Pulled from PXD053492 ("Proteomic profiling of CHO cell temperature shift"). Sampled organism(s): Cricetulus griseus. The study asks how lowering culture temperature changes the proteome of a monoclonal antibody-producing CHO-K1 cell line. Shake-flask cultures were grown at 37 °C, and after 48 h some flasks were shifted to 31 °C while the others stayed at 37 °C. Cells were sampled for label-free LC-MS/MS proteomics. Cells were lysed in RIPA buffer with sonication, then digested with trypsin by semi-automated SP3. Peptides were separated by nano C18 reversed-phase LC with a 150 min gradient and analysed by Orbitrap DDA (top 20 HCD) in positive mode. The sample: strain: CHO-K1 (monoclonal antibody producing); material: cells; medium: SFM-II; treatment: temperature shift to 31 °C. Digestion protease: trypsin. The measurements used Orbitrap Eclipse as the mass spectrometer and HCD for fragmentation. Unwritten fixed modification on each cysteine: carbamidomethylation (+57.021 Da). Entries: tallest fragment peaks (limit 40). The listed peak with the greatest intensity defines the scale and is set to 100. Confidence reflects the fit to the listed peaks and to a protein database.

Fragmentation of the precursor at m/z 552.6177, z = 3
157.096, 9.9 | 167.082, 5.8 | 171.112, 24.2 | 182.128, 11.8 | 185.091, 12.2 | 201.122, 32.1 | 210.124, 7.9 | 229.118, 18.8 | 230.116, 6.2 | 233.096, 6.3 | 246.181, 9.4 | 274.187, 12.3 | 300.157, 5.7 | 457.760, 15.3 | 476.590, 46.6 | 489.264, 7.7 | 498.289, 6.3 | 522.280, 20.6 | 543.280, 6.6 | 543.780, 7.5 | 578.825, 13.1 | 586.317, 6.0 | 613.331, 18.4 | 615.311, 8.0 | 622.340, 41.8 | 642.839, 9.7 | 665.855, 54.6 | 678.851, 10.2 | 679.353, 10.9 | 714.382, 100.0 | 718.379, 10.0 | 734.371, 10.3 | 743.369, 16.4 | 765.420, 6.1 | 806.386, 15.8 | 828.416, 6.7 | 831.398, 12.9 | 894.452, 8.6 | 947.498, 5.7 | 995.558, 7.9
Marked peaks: [(171.112, "b2"), (613.331, "y11^2"), (743.369, "y13^2"), (679.353, "y12^2 M+1"), (734.371, "y13-H2O^2"), (678.851, "y12^2"), (246.181, "y2"), (995.558, "y9"), (498.289, "y9^2"), (300.157, "b3")]
Best match: AVEMTENGSHQLIVK
Conf.: good, 90%
Share of listed intensity explained: 19%; Residues the ladder does not order: A1-V2, T5-E6, N7-I13, V14-K15